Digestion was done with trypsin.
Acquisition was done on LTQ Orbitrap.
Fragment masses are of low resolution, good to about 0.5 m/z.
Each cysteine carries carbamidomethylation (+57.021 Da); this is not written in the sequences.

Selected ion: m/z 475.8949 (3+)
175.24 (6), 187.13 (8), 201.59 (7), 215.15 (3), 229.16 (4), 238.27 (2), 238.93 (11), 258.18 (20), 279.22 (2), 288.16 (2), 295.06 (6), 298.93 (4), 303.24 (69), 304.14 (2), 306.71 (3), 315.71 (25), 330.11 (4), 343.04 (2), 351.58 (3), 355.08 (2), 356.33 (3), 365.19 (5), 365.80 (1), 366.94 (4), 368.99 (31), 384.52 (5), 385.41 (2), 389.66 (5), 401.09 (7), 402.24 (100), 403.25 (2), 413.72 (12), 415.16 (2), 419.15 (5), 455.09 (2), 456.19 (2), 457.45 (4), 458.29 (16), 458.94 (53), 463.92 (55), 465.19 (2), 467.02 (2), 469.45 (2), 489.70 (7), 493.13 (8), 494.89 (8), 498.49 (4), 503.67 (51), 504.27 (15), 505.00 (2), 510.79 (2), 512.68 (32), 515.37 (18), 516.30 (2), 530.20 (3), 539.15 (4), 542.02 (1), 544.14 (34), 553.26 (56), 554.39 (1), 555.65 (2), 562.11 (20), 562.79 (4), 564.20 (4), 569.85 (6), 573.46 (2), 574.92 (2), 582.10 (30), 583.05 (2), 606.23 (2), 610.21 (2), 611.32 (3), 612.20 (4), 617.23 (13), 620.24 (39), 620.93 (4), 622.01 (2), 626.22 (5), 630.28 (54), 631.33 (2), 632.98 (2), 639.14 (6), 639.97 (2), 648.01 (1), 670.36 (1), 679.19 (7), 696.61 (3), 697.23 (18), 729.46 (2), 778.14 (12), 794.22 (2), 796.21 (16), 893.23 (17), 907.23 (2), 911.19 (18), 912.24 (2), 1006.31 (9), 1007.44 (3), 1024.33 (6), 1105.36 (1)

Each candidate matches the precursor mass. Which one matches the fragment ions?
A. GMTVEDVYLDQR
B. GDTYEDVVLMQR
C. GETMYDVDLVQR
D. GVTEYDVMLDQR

Best fit: C
How many b and y ions match? 5 for A, 3 for B, 22 for C and 3 for D.

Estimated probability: 99%
Annotated peaks: 402.24 = y3, 303.24 = y2, 553.26 = b10-18(2+), 630.28 = y5, 620.24 = y10(2+), 512.68 = b9(2+), 582.10 = b5, 315.71 = y5(2+), 562.11 = b10(2+), 258.18 = y4(2+), 515.37 = y4, 911.19 = b8, 697.23 = b6, 893.23 = b8-18, 796.21 = b7, 504.27 = y8(2+), 617.23 = b11-18(2+), 778.14 = b7-18, 413.72 = y7-18(2+), 1006.31 = b9-18, 187.13 = b2, 401.09 = b4-18, 1024.33 = b9, 569.85 = y9(2+), 365.19 = y6(2+), 419.15 = b4, 564.20 = b5-18, 403.25 = y3 iso1, 288.16 = b3, 583.05 = b5 iso1, 631.33 = y5 iso1, 912.24 = b8 iso1, 516.30 = y4 iso1